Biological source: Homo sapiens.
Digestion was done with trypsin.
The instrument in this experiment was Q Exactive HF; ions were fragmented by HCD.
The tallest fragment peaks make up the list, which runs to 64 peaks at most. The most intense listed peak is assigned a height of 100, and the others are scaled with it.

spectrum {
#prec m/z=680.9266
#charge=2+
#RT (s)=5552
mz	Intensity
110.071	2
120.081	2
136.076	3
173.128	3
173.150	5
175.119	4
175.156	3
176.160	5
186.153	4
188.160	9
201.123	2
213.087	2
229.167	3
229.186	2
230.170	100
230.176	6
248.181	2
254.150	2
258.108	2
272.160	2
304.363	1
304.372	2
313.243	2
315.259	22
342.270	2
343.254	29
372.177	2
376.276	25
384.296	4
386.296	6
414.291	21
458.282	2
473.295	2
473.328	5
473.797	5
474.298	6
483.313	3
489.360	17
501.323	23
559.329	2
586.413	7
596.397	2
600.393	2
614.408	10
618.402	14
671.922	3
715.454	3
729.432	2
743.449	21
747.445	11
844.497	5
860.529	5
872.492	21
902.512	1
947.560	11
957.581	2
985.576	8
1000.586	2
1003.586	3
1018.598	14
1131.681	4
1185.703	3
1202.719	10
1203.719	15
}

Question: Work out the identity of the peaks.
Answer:
376.276: y1
489.360: y2
618.402: y3
747.445: y4
860.529: y5
947.560: y6
1018.598: y7
343.254: b1
414.291: b2
501.323: b3
614.408: b4
743.449: b5
872.492: b6
985.576: b7
600.393: y3-H2O
729.432: y4-H2O
1000.586: y7-H2O
483.313: b3-H2O
596.397: b4-H2O
315.259: a1
386.296: a2
473.328: a3
586.413: a4
715.454: a5
844.497: a6
957.581: a7
671.922: parent-H2O++
173.128: internal SL-CO
201.123: internal SL
254.150: internal ASL-H2O
272.160: internal ASL
372.177: internal LEE
230.170: tag ion

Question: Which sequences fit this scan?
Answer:
1. [TMT6plex]-LASLEELK[TMT6plex] [0.99]

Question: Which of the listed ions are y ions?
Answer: y1, y2, y3, y4, y5, y6 and y7.

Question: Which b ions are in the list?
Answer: b1, b2, b3, b4, b5, b6 and b7.